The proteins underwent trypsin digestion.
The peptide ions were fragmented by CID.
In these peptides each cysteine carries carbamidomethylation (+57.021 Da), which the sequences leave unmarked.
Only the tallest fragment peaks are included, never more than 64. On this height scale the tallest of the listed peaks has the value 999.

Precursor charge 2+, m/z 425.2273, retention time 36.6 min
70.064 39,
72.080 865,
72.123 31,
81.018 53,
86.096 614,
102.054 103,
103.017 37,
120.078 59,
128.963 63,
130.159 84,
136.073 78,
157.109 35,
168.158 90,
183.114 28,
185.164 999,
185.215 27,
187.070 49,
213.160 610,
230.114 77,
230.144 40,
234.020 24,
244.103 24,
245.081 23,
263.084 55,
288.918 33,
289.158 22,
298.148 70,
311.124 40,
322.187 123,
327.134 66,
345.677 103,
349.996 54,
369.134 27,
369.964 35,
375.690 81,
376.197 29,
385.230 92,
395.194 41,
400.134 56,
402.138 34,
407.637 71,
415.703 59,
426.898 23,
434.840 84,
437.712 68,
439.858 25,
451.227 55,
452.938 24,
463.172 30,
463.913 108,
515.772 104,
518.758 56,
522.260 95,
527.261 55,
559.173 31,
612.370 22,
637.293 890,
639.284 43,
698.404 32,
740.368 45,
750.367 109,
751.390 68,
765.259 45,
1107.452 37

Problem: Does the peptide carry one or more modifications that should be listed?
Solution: No, none to report.

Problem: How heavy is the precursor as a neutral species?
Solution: 848.440 Da, found by subtracting 1.00728 from the m/z and multiplying the difference by 2.

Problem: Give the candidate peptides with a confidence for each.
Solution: VIDAEFR, very high, 98%

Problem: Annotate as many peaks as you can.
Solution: 185.16: a2, 637.29: y5, 72.08: immonium V, 86.10: immonium L/I, 213.16: b2, 322.19: y2, 750.37: y6, 102.05: immonium E, 522.26: y4, 375.69: y6 2+, 120.08: immonium F, 451.23: y3, 187.07: int. DA, 157.11: y1-H2O

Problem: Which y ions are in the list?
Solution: y2, y3, y4, y5 and y6.

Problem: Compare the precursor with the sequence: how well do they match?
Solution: Computed m/z 425.2269, giving +1.0 ppm error.